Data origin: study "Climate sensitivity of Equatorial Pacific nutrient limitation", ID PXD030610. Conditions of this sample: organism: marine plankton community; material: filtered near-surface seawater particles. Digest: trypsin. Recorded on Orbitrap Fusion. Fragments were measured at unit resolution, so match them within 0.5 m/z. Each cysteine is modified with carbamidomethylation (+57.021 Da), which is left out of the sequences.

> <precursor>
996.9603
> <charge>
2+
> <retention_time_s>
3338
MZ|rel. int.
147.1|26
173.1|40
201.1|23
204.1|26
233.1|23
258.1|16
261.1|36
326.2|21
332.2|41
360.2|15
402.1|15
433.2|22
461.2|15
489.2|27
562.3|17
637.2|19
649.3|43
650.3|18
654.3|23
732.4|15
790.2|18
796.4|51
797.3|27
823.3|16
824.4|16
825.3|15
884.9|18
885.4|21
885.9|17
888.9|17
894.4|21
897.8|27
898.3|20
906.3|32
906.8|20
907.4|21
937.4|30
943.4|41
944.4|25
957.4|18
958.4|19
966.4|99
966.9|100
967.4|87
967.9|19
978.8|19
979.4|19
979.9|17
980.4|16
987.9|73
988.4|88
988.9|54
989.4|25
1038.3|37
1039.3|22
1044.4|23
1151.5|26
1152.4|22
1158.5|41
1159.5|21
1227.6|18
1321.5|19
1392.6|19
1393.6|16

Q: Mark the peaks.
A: 147.1 y_1, 204.1 y_2, 332.2 y_4, 433.2 y_5, 562.3 y_6, 649.3 y_7, 796.4 y_8, 943.4 y_9, 1044.4 y_10, 1158.5 y_11, 1392.6 y_13, 201.1 b_2, 258.1 b_3, 173.1 a_2, 988.4 precursor-18^2, 650.3 y_7 M+1, 797.3 y_8 M+1, 944.4 y_9 M+1, 1159.5 y_11 M+1, 1393.6 y_13 M+1

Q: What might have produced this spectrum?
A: TVGGGDNSFNTFFSETGAGK
Probability correct: 90%